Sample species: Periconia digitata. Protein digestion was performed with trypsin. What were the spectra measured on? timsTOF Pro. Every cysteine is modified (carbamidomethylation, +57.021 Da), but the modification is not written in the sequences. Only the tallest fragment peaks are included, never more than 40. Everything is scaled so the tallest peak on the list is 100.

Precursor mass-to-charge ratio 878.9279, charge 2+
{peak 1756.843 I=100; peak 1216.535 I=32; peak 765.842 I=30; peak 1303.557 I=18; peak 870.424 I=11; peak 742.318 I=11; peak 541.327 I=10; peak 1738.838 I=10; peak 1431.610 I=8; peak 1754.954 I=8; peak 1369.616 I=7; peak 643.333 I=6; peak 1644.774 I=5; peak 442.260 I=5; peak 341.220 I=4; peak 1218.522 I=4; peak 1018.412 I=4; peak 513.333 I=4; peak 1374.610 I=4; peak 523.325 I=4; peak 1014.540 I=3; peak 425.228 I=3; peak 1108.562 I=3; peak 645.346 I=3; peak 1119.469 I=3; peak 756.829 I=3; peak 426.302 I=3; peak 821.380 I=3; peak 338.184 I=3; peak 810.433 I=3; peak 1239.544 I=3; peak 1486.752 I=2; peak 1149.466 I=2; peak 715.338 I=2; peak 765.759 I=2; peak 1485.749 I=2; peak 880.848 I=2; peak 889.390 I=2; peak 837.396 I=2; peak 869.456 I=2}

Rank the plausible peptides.
ILVGASPTEFGEMSYR
Confidence: 99%

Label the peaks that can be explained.
338.184 y2+, 742.318 y6+, 889.390 y7+, 1018.412 y8+, 1119.469 y9+, 1216.535 y10+, 1303.557 y11+, 1374.610 y12+, 1431.610 y13+, 765.842 y14++, 541.327 b6+, 756.829 y14-H2O++, 523.325 b6-H2O+, 870.424 p-NH3++, 1756.843 p+